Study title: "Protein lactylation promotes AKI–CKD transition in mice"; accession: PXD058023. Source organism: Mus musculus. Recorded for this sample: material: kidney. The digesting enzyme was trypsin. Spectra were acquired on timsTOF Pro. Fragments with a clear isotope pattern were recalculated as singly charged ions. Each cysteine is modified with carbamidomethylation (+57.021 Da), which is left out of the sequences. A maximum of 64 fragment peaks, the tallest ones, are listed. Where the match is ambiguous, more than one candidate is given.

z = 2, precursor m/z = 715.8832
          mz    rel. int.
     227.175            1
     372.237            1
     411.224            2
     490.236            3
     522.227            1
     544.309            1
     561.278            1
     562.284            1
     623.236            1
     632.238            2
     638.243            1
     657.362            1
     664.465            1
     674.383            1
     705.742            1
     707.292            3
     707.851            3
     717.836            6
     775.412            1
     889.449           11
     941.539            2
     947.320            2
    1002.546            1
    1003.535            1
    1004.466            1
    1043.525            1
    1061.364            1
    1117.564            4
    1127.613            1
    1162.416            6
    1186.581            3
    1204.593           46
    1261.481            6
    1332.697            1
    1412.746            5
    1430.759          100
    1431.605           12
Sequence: LISDINK(+86.04)AWER (prob. 0.90)
Modifications: hydroxyisobutyrylation on K7 | Error: -3.3 ppm | Share of listed intensity explained: 74% | Backbone bonds with an ion: 8 of 10 | Precursor neutral mass: 1429.752 Da | Order not shown by the fragments: E10-R11
Ions assigned:
- 227.175: b2
- 411.224: b4-H2O
- 490.236: y3
- 561.278: y4
- 775.412: y5
- 889.449: y6
- 941.539: b8
- 1002.546: y7
- 1117.564: y8
- 1127.613: b9
- 1186.581: y9-H2O
- 1204.593: y9
- 1430.759: p